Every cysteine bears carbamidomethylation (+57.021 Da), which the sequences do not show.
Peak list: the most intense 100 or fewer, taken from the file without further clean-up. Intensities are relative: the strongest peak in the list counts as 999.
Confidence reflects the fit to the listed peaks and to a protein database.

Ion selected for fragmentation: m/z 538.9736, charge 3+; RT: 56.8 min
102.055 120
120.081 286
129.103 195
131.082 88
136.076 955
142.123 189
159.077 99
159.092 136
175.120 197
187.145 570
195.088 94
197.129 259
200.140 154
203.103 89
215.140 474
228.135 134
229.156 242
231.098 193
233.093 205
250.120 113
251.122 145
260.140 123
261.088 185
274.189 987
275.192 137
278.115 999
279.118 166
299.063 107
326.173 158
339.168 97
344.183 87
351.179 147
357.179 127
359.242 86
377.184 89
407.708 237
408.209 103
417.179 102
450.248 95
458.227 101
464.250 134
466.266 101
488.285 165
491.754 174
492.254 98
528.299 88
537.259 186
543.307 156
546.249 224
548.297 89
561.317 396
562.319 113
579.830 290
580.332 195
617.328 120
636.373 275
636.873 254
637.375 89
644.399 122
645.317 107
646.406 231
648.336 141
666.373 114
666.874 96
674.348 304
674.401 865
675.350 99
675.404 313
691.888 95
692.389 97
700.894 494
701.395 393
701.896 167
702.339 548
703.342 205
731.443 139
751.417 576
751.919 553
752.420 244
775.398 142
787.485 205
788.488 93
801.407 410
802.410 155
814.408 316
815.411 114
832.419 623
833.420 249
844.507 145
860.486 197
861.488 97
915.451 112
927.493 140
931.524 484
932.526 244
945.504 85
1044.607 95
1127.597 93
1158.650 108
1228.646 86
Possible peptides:
1) ITEINIAETLKDVR [0.99]
Theoretical neutral mass: 1613.8988 Da
Share of listed intensity explained: 38%
Bonds covered: 10 of 13
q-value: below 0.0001
Observed mass: 1613.899 Da
Residues the ladder does not order: T9-D12
Identified fragments:
102.06  E immonium
175.12  y1
187.15  a2
197.13  b2-H2O
215.14  b2
274.19  y2
275.19  y2 M+1
326.17  b3-H2O
339.17  internal EIN-H2O
344.18  b3
357.18  internal EIN
458.23  internal TEIN
466.27  y8(2+)
579.83  y10(2+)
580.33  y10(2+) M+1
636.37  y11(2+)
636.87  y11(2+) M+1
637.38  y11(2+) M+2
691.89  y12-H2O(2+)
692.39  y12-H2O(2+) M+1
700.89  y12(2+)
701.40  y12(2+) M+1
701.90  y12(2+) M+2
731.44  y6
751.42  y13(2+)
751.92  y13(2+) M+1
752.42  y13(2+) M+2
860.49  y7
861.49  y7 M+1
931.52  y8
932.53  y8 M+1
1044.61  y9
1158.65  y10

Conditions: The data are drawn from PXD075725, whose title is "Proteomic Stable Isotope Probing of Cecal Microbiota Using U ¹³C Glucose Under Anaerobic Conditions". Sample details: organism: mouse cecal microbiota; treatment: 100% U-13C glucose labelling; medium: deoxygenated M9 medium with 0.3 g/L sodium thioglycolate; setting: anaerobic incubation. Protease: trypsin. Instrument used: Orbitrap Fusion Lumos. Fragmentation used: HCD.